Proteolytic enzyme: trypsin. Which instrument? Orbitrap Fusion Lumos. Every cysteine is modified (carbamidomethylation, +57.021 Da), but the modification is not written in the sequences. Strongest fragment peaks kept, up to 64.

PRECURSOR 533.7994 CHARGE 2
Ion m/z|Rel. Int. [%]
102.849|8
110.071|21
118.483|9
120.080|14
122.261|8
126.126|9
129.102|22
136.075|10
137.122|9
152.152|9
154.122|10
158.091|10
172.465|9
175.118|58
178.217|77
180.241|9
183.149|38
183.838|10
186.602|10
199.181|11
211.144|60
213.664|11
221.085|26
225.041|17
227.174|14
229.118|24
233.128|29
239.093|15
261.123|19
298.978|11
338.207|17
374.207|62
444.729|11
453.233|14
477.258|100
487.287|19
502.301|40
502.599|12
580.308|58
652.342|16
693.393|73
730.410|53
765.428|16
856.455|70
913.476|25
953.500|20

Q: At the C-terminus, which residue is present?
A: It is lysine (K).

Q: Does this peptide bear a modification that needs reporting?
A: No modification to report.

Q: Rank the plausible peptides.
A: IPYIAAYQK, probable, 95%

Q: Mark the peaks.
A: 580.31 = y5; 693.39 = y6; 856.46 = y7; 953.50 = y8; 477.26 = y8 2+; 211.14 = b2; 374.21 = b3; 487.29 = b4; 129.10 = y1-H2O; 183.15 = a2; 233.13 = int PY-CO; 261.12 = int PY; 136.08 = imm Y

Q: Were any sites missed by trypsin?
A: None were missed.

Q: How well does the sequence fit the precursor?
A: Calculation gives m/z 533.8002, hence an error of -1.5 ppm.